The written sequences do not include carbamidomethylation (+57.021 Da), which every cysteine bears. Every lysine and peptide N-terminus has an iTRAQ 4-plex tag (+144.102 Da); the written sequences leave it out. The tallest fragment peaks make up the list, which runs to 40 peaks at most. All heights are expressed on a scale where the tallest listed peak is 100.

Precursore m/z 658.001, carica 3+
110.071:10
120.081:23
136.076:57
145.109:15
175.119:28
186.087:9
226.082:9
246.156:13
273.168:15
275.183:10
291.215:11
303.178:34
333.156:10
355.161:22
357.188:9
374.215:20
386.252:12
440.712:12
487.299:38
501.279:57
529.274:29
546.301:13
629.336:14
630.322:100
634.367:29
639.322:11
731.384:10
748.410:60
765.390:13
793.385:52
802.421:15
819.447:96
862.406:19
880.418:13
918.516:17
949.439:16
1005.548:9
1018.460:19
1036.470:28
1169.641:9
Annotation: y1 +R = 175.119 | y2 +A = 246.156 | y3 +Q = 374.215 | y4 +L = 487.299 | y5 +F = 634.367 | y6 +N = 748.410 | y7 +A = 819.447 | y8 +V = 918.516 | y9 +S = 1005.548 | b1 +Q = 273.168 | b2 +L = 386.252 | b3 +D = 501.279 | b4 +E = 630.322 | b5 +Y = 793.385 | b6 +S = 880.418 | y3-NH3 = 357.188 | y6-NH3 = 731.384 | y7-NH3 = 802.421 | b6-H2O = 862.406 | b7-H2O = 949.439 | b8-H2O = 1036.470 | a5 = 765.390 | AN internal = 186.087 | ANF internal = 333.156 | Imm-F = 120.081 | Imm-Y = 136.076 | whole tag = 145.109
Leading candidate: QLDEYSSSVANFLQAR - 99%
Calculated monoisotopic mass: 1970.9820 Da | Matched intensity: 79% | Organism: Mus musculus

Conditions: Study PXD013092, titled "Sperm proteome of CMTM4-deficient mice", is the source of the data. The sample was prepared from Mus musculus. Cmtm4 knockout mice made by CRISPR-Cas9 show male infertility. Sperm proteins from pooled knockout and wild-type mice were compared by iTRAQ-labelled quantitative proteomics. Sample conditions: material: sperm; itraq mix: Cmtm4 knockout and wild type. Digestion was done with trypsin. Measured on Q Exactive.